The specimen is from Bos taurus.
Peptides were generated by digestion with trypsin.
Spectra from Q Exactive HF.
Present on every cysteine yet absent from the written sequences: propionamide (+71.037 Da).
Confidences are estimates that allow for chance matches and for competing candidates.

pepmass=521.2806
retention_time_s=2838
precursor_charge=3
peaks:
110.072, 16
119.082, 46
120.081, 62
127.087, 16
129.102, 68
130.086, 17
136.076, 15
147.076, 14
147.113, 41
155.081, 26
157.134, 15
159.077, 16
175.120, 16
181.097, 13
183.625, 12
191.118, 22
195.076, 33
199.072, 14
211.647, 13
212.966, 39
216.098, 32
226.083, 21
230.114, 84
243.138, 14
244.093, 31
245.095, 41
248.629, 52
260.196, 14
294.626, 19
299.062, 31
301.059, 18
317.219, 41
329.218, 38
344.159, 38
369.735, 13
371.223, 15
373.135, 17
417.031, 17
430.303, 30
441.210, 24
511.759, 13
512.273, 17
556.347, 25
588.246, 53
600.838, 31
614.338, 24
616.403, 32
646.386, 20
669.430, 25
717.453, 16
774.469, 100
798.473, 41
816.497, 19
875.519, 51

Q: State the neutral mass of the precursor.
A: Take the m/z, subtract 1.00728, multiply what remains by 3, and you get 1560.820 Da.

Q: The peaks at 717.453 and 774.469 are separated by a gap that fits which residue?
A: The separation is 57.016, consistent with glycine (G) at residue mass 57.021.

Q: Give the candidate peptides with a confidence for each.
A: TQNPM(+15.99)VTGTSVLGLK
Confidence in the match: confident, 99%

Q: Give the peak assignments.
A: 129.10 y1-H2O; 130.09 y1-NH3; 147.11 y1; 230.11 b2; 260.20 y2; 317.22 y3; 344.16 b3; 430.30 y4; 441.21 b4; 588.25 b5; 600.84 y12-H2O^2; 616.40 y6; 717.45 y7; 774.47 y8; 875.52 y9

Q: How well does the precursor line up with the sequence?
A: +1.2 ppm, based on a calculated m/z of 521.2800.